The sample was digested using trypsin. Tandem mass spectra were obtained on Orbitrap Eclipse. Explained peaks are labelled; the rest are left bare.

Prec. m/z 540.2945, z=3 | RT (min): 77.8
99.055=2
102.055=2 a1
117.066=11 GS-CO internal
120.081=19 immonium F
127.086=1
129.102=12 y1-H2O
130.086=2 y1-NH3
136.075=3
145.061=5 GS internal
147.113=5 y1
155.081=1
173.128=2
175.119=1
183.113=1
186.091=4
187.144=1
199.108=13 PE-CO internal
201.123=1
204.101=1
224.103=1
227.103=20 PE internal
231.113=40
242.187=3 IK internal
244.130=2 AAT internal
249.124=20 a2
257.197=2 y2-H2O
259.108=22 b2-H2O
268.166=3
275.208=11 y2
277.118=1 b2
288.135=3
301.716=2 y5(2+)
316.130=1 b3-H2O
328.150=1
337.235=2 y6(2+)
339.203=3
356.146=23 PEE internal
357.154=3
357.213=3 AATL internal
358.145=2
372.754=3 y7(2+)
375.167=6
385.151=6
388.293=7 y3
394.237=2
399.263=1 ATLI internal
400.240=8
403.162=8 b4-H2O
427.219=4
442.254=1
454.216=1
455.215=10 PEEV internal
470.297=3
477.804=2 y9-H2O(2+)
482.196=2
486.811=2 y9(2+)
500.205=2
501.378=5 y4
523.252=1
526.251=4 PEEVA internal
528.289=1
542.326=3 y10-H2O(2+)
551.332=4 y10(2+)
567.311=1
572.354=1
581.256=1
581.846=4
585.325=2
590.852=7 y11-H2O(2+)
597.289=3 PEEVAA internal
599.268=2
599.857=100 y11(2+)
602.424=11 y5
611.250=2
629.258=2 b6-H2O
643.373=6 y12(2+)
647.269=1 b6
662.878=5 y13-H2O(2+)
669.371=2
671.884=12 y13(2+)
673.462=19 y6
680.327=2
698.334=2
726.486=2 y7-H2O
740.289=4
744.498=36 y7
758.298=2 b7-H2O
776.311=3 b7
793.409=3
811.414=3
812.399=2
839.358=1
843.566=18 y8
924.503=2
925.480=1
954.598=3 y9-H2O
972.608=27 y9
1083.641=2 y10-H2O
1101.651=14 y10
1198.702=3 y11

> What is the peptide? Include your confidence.
EFGSPEEVAATLIKK (confidence 0.99)

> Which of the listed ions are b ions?
b2, b6 and b7.

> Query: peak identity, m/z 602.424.
mz=602.424; ion=y5; description=the last 5 residues (TLIKK), charge 1+